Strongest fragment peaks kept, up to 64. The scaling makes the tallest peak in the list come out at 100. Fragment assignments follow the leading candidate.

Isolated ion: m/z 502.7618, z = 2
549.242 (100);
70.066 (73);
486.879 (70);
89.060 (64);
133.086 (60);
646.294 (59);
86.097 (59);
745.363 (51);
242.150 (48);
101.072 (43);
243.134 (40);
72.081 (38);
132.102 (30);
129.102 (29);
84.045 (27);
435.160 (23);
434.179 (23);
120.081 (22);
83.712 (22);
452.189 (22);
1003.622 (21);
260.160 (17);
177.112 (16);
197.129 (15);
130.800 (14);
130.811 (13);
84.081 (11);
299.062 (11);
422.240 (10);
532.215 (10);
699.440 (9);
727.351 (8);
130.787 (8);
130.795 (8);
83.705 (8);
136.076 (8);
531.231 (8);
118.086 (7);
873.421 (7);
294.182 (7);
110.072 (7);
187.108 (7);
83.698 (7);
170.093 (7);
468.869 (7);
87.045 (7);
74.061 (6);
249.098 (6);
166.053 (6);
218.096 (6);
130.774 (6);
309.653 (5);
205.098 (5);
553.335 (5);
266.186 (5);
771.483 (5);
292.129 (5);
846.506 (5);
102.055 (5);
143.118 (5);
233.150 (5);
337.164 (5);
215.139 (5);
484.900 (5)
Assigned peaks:
  132.102 y1+
  260.160 y2+
  553.335 y5+
  337.164 b3+
  452.189 b4+
  549.242 b5+
  646.294 b6+
  745.363 b7+
  873.421 b8+
  242.150 y2-H2O+
  243.134 y2-NH3+
  249.098 b2-NH3+
  434.179 b4-H2O+
  435.160 b4-NH3+
  531.231 b5-H2O+
  532.215 b5-NH3+
  727.351 b7-H2O+
  101.072 a1+
  197.129 int(PV)
  294.182 int(PPV)
  422.240 int(PPVQ)
  70.066 immonium P
  72.081 immonium V
  84.045 immonium Q-NH3
  86.097 immonium L/I
  110.072 immonium H
Likeliest peptide: QHADPPVQI
Chance of being right: 0.99
Chemical formula: C44H69N13O14
Theoretical neutral mass: 1003.5087 Da
Precursor mass error: +0.4 ppm
Explained intensity: 59%
Observed mass: 1003.509 Da
Residues whose order the peaks leave open: Q1-A3

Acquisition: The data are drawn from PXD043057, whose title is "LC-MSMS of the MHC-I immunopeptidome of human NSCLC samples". Material from Homo sapiens was analysed. The sample: material: lung tumor tissue; clinical group: non-small cell lung carcinoma; extract: MHC class I immunoprecipitation (W6/32), eluted peptides. Enzyme: none (no digestion step). Tandem mass spectra were obtained on orbitrap.